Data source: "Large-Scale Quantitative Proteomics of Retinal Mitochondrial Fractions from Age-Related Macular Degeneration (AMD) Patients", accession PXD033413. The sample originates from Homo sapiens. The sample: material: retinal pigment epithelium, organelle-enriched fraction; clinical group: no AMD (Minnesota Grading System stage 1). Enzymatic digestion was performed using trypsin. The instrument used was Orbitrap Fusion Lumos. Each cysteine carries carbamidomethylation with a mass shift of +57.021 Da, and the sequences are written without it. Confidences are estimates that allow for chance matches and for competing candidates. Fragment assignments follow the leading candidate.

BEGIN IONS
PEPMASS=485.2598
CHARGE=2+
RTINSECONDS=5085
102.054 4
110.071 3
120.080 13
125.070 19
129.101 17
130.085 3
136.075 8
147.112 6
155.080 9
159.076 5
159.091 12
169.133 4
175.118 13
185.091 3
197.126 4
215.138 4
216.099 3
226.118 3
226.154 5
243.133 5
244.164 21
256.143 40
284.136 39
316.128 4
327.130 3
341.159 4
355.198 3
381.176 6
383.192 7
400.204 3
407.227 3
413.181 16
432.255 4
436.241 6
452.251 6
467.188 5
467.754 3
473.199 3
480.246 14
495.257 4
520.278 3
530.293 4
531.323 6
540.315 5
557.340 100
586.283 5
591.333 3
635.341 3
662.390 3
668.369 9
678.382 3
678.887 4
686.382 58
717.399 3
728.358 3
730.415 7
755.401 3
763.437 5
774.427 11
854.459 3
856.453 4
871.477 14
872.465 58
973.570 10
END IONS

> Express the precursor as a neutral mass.
Evaluating 2 × (m/z − 1.00728) gives 968.505 Da.

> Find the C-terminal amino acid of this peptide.
That is arginine (R).

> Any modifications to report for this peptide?
The answer is no.

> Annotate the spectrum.
557.340 y5; 686.382 y6; 872.465 y7; 256.143 a2; 284.136 b2; 413.181 b3; 175.118 y1; 159.091 imm(W); 668.369 y6-H2O; 540.315 y5-NH3; 215.138 TL internal; 197.126 TL-H2O internal; 102.054 imm(E); 316.128 WE internal; 854.459 y7-H2O

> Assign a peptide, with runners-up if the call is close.
- PWEPATLR - strong, 95%

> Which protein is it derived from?
Sterol carrier protein 2 (SCP2, P22307), residues 5 to 12.

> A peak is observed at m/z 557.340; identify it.
That's y5 at m/z 557.340, in other words the last 5 residues (PATLR), charge 1+.

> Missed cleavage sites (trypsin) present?
The peptide contains none.

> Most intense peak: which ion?
The signal at m/z 557.340 corresponds to y5, namely the last 5 residues (PATLR), charge 1+.